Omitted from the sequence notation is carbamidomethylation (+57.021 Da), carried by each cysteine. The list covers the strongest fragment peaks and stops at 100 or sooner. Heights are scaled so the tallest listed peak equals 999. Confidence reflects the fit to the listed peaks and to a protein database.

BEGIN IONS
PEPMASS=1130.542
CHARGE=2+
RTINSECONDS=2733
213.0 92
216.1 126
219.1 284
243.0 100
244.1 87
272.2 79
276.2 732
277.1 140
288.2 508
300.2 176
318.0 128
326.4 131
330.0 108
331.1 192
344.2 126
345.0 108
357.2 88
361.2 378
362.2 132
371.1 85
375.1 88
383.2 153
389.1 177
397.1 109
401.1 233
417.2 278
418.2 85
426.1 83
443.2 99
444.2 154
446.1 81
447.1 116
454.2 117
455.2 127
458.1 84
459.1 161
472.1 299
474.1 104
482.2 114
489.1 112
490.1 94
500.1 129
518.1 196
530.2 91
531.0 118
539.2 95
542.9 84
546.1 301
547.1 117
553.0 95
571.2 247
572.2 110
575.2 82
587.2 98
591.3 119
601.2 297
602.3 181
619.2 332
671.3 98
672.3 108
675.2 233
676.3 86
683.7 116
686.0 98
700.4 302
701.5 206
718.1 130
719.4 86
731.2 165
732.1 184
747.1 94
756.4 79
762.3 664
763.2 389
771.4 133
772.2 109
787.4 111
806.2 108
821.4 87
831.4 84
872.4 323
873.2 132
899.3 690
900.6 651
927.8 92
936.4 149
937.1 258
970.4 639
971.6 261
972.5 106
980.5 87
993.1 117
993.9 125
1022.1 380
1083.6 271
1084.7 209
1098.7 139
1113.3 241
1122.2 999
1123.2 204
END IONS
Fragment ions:
ion	m/z
y2	288.2
y3	417.2
y4	546.1
y5	675.2
y6	762.3
y7	899.3
y8	970.4
y9	1083.6
y15++	872.4
b2	219.1
b3	276.2
b4	389.1
b5	518.1
b6	619.2
b4-H2O	371.1
b5-H2O	500.1
b6-H2O	601.2
b7-H2O	700.4
b8-H2O	787.4
a4	361.2
a6	591.3
y3 iso1	418.2
y4 iso1	547.1
y5 iso1	676.3
y6 iso1	763.2
y8 iso1	971.6
y9 iso1	1084.7
Possible sequences: {"AFGLETVSENELAHSEEELR": 0.99}
Modified residues: none; Explained intensity: 43%; Cleavages seen: 13 of 19; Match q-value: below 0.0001; From protein: UPF0053 protein YhdP (yhdP, O07585); Location: 166-185; Taxon: Bacillus subtilis; Neutral mass: 2259.069 Da

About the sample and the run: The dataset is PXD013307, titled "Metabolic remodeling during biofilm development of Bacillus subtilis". The sample analysed here came from Bacillus subtilis subsp. subtilis NCIB 3610 = ATCC 6051 = DSM 10. Experimental condition: strain: NCIB 3610; material: pellicle biofilm cells; time: 32 h. The enzyme used for digestion was trypsin. Which fragmentation method? HCD. Fragment m/z values are accurate only to about 0.5.